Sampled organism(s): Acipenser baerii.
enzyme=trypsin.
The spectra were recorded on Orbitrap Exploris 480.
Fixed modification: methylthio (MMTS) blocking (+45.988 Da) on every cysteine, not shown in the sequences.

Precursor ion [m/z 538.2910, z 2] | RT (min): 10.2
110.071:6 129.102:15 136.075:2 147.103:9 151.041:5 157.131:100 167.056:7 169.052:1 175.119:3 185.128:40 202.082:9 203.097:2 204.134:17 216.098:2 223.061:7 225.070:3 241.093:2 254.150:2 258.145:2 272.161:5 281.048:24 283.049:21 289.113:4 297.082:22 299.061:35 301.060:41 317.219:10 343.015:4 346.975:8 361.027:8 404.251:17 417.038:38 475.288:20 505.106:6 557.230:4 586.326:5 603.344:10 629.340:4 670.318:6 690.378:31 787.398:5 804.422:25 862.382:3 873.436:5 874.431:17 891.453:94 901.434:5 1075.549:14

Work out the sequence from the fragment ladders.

Precursor record: m/z 538.2910 | charge 2+ | neutral mass 1074.567 Da.

y-ion series, C-terminus onward, starting at 19.018 (water plus a proton):
y2 204.134: +185.116 = a gap consistent with G + K
y3 317.219: +113.085 = L/I
y4 404.251: +87.032 = S
y5 475.288: +71.037 = A
y6 603.344: +128.056 = Q
y7 690.378: +87.034 = S
y8 804.422: +114.044 = N
y9 891.453: +87.031 = S
Intact peptide (MH+) less the final y ion: 184.12 = a gap consistent with A + L/I

b ladder as read from the N-terminus, with a proton (1.007) as the base:
b2 185.128: +184.121 = a gap consistent with A + L/I
b3 272.161: +87.033 = S

Putting the steps together: [184.121 Da]SNSQASL[185.116 Da]. This is not a full sequence. Mass does not tell L from I, so L stands for either.

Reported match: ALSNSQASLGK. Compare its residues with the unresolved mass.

Gap 184.121 -> AL (184.121)
Gap 185.116 -> GK (185.116)
Calculated mass 1074.567 Da; observed 1074.567 Da.

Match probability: 0.99
Fragment assignments: 157.13 = a2 | 891.45 = y9 | 185.13 = b2 | 690.38 = y7 | 804.42 = y8 | 475.29 = y5 | 404.25 = y4 | 874.43 = y9-17 | 204.13 = y2 | 129.10 = y1-18 | 603.34 = y6 | 317.22 = y3 | 202.08 = int SN | 787.40 = y8-17 | 586.33 = y6-17 | 272.16 = b3 | 873.44 = y9-18 | 289.11 = int SNS | 254.15 = b3-18 | 258.15 = int SLG | 216.10 = int SQ